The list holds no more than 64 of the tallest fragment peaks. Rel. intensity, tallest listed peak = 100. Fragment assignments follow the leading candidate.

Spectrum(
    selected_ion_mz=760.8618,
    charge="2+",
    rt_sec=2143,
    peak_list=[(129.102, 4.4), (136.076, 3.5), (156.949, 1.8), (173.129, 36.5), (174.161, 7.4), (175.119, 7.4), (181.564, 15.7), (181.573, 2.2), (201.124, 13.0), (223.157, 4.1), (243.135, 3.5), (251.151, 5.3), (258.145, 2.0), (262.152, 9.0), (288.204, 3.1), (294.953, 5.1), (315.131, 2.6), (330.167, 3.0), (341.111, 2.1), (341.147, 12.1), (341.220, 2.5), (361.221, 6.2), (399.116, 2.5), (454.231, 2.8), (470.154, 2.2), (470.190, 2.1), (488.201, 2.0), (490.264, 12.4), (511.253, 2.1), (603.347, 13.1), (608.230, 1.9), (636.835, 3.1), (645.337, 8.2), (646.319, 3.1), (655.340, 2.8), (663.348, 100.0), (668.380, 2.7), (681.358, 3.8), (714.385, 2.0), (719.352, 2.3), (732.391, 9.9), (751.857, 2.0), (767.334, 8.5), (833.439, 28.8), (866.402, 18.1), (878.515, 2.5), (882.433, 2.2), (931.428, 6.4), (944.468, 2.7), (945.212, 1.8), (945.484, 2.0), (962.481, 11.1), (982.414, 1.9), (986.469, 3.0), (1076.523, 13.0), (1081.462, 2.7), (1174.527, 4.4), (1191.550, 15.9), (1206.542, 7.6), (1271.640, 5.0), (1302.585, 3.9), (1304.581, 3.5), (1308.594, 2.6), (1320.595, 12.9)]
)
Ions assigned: 175.119 (y1), 262.152 (y2), 361.221 (y3), 490.264 (y4), 603.347 (y5), 732.391 (y6), 833.439 (y7), 962.481 (y8), 1076.523 (y9), 1191.550 (y10), 1320.595 (y11), 201.124 (b2), 330.167 (b3), 714.385 (y6-H2O), 944.468 (y8-H2O), 1174.527 (y10-NH3), 1302.585 (y11-H2O), 173.129 (a2), 751.857 (prec-H2O++), 243.135 (internal LE)
Best candidate: SLEDNETEIEVSR
Probability correct: 99%
Alternatives: none in contention
Mods: none | Formula: C61H101N17O28 | Calculated mass: 1519.7002 Da | Intensity explained: 43% | Bonds covered: 11 of 12 | Order taken from the database: S1-L2

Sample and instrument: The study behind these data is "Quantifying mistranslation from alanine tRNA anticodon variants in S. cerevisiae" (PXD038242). Sample from Saccharomyces cerevisiae. The sample: material: cells; medium: medium lacking leucine and uracil. The digest was prepared with trypsin. MS/MS on Orbitrap Eclipse, fragmentation by HCD.